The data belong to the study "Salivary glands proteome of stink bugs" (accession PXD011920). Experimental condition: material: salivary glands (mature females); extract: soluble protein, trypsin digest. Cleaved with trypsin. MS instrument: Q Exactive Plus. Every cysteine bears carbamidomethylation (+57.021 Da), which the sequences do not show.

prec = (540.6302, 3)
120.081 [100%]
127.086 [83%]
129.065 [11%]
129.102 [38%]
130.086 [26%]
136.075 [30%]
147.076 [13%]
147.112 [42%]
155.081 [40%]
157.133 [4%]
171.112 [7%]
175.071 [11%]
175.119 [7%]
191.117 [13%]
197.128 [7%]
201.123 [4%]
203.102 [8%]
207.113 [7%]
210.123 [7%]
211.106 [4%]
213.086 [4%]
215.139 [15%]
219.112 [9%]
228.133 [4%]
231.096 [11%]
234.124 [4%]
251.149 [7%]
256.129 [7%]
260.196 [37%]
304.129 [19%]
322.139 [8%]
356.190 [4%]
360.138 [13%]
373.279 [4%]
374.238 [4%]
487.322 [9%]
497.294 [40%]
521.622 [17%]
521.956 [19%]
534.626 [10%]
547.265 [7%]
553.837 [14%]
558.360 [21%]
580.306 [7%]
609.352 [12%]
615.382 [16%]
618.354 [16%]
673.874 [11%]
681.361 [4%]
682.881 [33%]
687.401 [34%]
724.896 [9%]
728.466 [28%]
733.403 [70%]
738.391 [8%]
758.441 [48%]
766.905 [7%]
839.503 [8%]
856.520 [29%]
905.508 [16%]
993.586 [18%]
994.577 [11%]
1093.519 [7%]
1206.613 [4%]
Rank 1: GPTEEIHQINQLLK
Reliability: 99%
PTMs: none; Monoisotopic mass: 1618.8679 Da; Precursor mass error: +0.6 ppm; Intensity explained: 59%; Bonds covered: 12 of 13; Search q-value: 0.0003
Interpreted peaks:
120.081 [100%] = ?
127.086 [83%] = a2
129.065 [11%] = ?
129.102 [38%] = y1-H2O
130.086 [26%] = y1-NH3
136.075 [30%] = ?
147.076 [13%] = ?
147.112 [42%] = y1
155.081 [40%] = b2
157.133 [4%] = ?
171.112 [7%] = ?
175.071 [11%] = ?
175.119 [7%] = ?
191.117 [13%] = ?
197.128 [7%] = ?
201.123 [4%] = ?
203.102 [8%] = internal TE-CO
207.113 [7%] = ?
210.123 [7%] = ?
211.106 [4%] = ?
213.086 [4%] = internal TE-H2O
215.139 [15%] = ?
219.112 [9%] = ?
228.133 [4%] = a3
231.096 [11%] = internal TE
234.124 [4%] = ?
251.149 [7%] = internal IH
256.129 [7%] = b3
260.196 [37%] = y2
304.129 [19%] = ?
322.139 [8%] = ?
356.190 [4%] = internal QIN
360.138 [13%] = internal TEE
373.279 [4%] = y3
374.238 [4%] = ?
487.322 [9%] = ?
497.294 [40%] = y8^2
521.622 [17%] = y13^3
521.956 [19%] = y13^3 iso1
534.626 [10%] = parent-H2O^3
547.265 [7%] = ?
553.837 [14%] = y9^2
558.360 [21%] = ?
580.306 [7%] = ?
609.352 [12%] = y10-H2O^2
615.382 [16%] = y5
618.354 [16%] = y10^2
673.874 [11%] = y11-H2O^2
681.361 [4%] = ?
682.881 [33%] = y11^2
687.401 [34%] = ?
724.896 [9%] = y12-NH3^2
728.466 [28%] = y6
733.403 [70%] = y12^2
738.391 [8%] = ?
758.441 [48%] = ?
766.905 [7%] = ?
839.503 [8%] = y7-NH3
856.520 [29%] = y7
905.508 [16%] = ?
993.586 [18%] = y8
994.577 [11%] = ?
1093.519 [7%] = ?
1206.613 [4%] = ?